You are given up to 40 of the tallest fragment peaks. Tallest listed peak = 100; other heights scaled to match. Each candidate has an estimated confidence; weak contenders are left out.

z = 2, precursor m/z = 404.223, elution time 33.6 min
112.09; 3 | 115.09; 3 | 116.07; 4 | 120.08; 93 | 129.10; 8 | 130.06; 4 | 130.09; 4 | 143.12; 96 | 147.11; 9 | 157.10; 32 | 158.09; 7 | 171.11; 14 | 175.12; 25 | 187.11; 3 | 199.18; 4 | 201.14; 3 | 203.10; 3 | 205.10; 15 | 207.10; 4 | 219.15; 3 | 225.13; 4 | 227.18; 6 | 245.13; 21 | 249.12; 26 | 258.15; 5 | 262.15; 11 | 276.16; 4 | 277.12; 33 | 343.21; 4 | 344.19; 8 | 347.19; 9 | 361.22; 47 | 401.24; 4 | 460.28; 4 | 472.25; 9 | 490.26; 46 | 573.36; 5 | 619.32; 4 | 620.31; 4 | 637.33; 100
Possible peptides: {"AVFEVSR": "99%"}
Elemental formula: C36H58N10O11
Share of listed intensity explained: 79%
Bond coverage: 5 of 6
From protein: Peptidyl-prolyl cis-trans isomerase (HMPREF9195_02203, A0AA87TE00)
Protein positions: 75-81
Measured neutral mass: 806.431 Da
Assignments: 112.09 = R-NH3 immonium, 120.08 = F immonium, 143.12 = a2, 158.09 = y1-NH3, 171.11 = b2, 175.12 = y1, 187.11 = int. VS, 245.13 = y2-NH3, 249.12 = int. FE-CO, 262.15 = y2, 277.12 = int. FE, 343.21 = y3-H2O, 344.19 = y3-NH3, 361.22 = y3, 472.25 = y4-H2O, 490.26 = y4, 619.32 = y5-H2O, 637.33 = y5

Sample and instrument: Conditions of this sample: organism: Treponema sp. T19; material: cell pellet. Digestion of the proteins employed trypsin. The spectra were recorded on Q Exactive.